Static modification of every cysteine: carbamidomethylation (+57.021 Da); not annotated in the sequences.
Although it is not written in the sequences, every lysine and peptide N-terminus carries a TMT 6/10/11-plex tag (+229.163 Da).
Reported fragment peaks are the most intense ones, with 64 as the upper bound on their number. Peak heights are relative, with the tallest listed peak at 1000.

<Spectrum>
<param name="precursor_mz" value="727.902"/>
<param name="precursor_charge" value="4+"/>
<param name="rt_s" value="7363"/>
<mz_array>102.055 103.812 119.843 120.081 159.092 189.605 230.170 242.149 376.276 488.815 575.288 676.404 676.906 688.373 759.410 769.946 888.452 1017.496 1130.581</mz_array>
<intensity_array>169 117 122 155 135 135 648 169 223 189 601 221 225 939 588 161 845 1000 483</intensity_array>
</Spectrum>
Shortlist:
- DTELAEELLQWFLDENKK	99%
Share of listed intensity explained: 92% | Backbone bonds with an ion: 9 of 17 | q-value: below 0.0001 | Protein match: Clathrin heavy chain (cltca, A0A286YAZ4) | Protein positions: 1550-1567 | Precursor neutral mass: 2907.579 Da | Residues the ladder does not order: D1-E3, L9-W11, F12-D14, E15-K17
Peak identities: Imm-E 102.06 | Imm-F 120.08 | Imm-W 159.09 | intact tag 230.17 | internal-LQ 242.15 | y1 376.28 | y4^2+ 488.82 | b3 575.29 | y7^2+ 676.40 | y7^2+ 13C 676.91 | b4 688.37 | b5 759.41 | b6 888.45 | b7 1017.50 | b8 1130.58

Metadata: Biological source: Danio rerio. Sample details: material: testis; time: 21 days exposure. The digest was prepared with trypsin. Recorded on Q Exactive.